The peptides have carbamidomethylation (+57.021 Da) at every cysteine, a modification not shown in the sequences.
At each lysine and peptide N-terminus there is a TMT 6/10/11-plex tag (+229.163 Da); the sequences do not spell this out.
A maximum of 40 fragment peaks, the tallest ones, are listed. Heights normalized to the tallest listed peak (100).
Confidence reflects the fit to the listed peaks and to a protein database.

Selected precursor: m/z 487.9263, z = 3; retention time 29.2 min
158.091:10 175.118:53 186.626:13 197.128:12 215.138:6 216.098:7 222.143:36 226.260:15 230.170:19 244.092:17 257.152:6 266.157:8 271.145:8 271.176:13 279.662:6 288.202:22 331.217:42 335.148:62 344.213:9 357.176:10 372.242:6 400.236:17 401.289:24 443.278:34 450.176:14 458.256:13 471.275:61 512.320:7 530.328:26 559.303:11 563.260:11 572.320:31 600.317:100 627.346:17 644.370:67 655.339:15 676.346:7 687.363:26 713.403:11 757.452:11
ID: NNTQVLIN(deam)CR [0.99]
Theoretical neutral mass: 1460.7609 Da | Explained intensity: 27% | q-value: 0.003 | Source protein: Small nuclear ribonucleoprotein Sm D2 (SNRPD2, P62316) | Organism: Homo sapiens | Precursor neutral mass: 1460.757 Da
Fragment annotation: y1-NH3 = 158.091, y1 = 175.118, cleaved tag = 230.170, y2 = 335.148, b1 = 344.213, y3 = 450.176, b2 = 458.256, b3 = 559.303, y4 = 563.260, y5 = 676.346, b4 = 687.363

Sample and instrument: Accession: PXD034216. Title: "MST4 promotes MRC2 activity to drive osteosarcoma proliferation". The sample originates from Homo sapiens. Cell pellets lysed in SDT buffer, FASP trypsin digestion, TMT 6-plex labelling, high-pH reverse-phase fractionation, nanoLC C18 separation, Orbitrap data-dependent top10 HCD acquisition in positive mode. Protease used: trypsin. Fragmentation: HCD; instrument: Orbitrap Fusion.